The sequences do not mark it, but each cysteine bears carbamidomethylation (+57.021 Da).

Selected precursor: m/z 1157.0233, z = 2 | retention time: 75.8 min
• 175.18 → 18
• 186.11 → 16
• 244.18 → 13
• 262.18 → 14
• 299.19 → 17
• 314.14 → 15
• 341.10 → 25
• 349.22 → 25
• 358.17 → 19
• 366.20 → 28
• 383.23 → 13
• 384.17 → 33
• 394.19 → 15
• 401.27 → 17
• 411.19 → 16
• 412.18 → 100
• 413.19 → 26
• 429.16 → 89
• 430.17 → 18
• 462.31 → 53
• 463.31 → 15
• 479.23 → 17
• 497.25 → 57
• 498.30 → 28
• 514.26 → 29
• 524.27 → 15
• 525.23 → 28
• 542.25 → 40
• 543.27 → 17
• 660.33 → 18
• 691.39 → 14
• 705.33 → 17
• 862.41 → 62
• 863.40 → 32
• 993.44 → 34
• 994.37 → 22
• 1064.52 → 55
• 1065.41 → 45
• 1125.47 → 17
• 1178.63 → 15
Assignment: NGANAIYSGASEIAMGNNDLSSR as its M+1 isotope - 0.90
Calculated mass: 2311.0499 Da
Intensity explained: 38%
Bond coverage: 8 of 22
Precursor neutral mass: 2312.032 Da (M+1 peak)
Fragment annotation: 175.18 y1 | 244.18 y2-H2O | 262.18 y2 | 349.22 y3 | 411.19 b5-NH3 | 462.31 y4 | 463.31 y4 M+1 | 524.27 b6-NH3 | 691.39 y6 | 862.41 y8 | 863.40 y8 M+1 | 993.44 y9 | 994.37 y9 M+1 | 1064.52 y10 | 1065.41 y10 M+1

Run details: The sample was prepared from Salmonella phage SPN3US. Recorded for this sample: material: cells; medium: M9CA medium with glucose. Proteolysis was carried out with trypsin. The mass spectrometer used for acquisition was Orbitrap Fusion Lumos. Fragment tolerance: 0.5 m/z.